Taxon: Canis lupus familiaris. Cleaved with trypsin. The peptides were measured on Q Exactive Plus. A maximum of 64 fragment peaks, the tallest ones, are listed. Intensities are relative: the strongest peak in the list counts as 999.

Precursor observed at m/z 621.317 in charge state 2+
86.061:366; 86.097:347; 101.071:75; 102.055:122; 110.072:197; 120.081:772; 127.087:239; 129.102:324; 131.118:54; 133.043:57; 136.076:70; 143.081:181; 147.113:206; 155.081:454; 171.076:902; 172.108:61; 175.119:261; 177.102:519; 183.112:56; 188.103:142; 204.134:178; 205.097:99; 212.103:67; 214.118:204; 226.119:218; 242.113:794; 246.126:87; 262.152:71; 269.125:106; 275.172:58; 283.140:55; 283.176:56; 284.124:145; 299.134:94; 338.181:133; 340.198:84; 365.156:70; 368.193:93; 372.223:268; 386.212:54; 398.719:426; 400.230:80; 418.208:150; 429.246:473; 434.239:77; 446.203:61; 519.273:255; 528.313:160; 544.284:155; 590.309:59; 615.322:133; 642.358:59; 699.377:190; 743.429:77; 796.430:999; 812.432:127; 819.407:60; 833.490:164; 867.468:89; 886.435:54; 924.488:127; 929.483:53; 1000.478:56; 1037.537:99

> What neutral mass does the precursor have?
Applying (m/z − 1.00728) × 2 yields 1240.619 Da.

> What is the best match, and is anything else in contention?
GFP(ox)GAPGNVGPAGK
Certainty: 0.90

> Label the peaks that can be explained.
120.081 [imm. F], 127.087 [int(PG-CO)], 129.102 [y1-H2O+], 143.081 [int(P(ox)G-CO)], 147.113 [y1+], 155.081 [int(PG)], 171.076 [int(P(ox)G)], 177.102 [a2+], 204.134 [y2+], 205.097 [b2+], 214.118 [int(NV)], 226.119 [int(GAP)], 242.113 [int(P(ox)GA)], 269.125 [int(PGN)], 275.172 [y3+], 283.140 [int(GAPG)], 368.193 [int(PGNV)], 372.223 [y4+], 398.719 [y9++], 418.208 [a5+], 429.246 [y5+], 434.239 [y10++], 446.203 [b5+], 519.273 [y12++], 528.313 [y6+], 642.358 [y7+], 699.377 [y8+], 796.430 [y9+], 867.468 [y10+], 924.488 [y11+], 1037.537 [y12+]